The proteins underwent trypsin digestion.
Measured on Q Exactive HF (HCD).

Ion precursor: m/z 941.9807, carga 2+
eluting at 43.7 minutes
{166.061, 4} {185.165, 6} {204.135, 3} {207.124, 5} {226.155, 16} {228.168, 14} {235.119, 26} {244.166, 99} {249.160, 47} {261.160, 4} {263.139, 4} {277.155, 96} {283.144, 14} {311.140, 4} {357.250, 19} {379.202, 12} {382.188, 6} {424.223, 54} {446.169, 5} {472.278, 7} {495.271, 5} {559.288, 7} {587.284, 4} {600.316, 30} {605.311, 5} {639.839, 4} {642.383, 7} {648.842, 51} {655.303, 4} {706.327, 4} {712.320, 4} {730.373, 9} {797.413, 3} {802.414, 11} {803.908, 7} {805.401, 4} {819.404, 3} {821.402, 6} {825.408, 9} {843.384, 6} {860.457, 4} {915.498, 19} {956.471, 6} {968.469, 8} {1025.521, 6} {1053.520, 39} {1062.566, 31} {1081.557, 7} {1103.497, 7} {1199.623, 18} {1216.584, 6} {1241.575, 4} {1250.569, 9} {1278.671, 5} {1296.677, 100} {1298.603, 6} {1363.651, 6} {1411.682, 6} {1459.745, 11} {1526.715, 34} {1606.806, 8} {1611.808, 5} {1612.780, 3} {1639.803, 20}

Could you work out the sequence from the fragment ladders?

From precursor m/z 941.9807 and charge 2+, the neutral mass comes to 1881.947 Da.

For the y series, read from the C-terminus and start from water plus a proton (19.018):
y2 244.166: +225.148 = a gap, perhaps K + P
y3 357.250: +113.084 = L/I
y4 472.278: +115.028 = D
y6 642.383: +170.105 = a gap, perhaps A + V, or G + L/I
y7 802.414: +160.031 = C(+57.02)
y8 915.498: +113.084 = L/I
y9 1062.566: +147.068 = F
y10 1199.623: +137.057 = H
y11 1296.677: +97.054 = P
y12 1459.745: +163.068 = Y
y13 1606.806: +147.061 = F
Last y -> MH+ (whole peptide): 276.15 = a gap, perhaps L/I + Y

b-ion ladder, read starting at the N-terminus, from a single proton (1.007):
b2 277.155: +276.148 = a gap, perhaps L/I + Y
b3 424.223: +147.068 = F
b4 587.284: +163.061 = Y
b6 821.402: +234.118 = a gap, perhaps A + Y, or F + S, or H + P
b7 968.469: +147.067 = F
b8 1081.557: +113.088 = L/I
b9 1241.575: +160.018 = C(+57.02)
b10 1298.603: +57.028 = G
b11 1411.682: +113.079 = L/I
b12 1526.715: +115.033 = D
b13 1639.803: +113.088 = L/I
Difference between MH+ less water and the last b ion: 225.14 = a gap, perhaps K + P

Result: [276.148]FYPHFLC(cam)GLDL[225.148], incomplete where a mass is shown. I and L are not distinguished.

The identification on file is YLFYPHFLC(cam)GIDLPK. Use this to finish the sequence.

The gap of 276.148 is YL, calculated 276.147.
The gap of 225.148 is PK, calculated 225.148.
The whole peptide comes to 1881.949 Da, against 1881.947 measured.

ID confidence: 99%
Interpreted peaks:
m/z 207.124: internal PH-CO
m/z 226.155: y2-H2O
m/z 235.119: internal PH
m/z 244.166: y2
m/z 249.160: a2
m/z 261.160: internal LF
m/z 277.155: b2
m/z 283.144: internal FY-CO
m/z 311.140: internal FY
m/z 357.250: y3
m/z 382.188: internal PHF
m/z 424.223: b3
m/z 446.169: internal C(cam)GID
m/z 472.278: y4
m/z 495.271: internal PHFL
m/z 559.288: a4
m/z 587.284: b4
m/z 600.316: y10 2+
m/z 639.839: y11-H2O 2+
m/z 642.383: y6
m/z 648.842: y11 2+
m/z 655.303: internal PHFLC(cam)
m/z 712.320: internal PHFLC(cam)G
m/z 730.373: y12 2+
m/z 802.414: y7
m/z 803.908: y13 2+
m/z 821.402: b6
m/z 860.457: y14 2+
m/z 915.498: y8
m/z 968.469: b7
m/z 1062.566: y9
m/z 1081.557: b8
m/z 1199.623: y10
m/z 1241.575: b9
m/z 1278.671: y11-H2O
m/z 1296.677: y11
m/z 1298.603: b10
m/z 1411.682: b11
m/z 1459.745: y12
m/z 1526.715: b12
m/z 1606.806: y13
m/z 1611.808: a13
m/z 1639.803: b13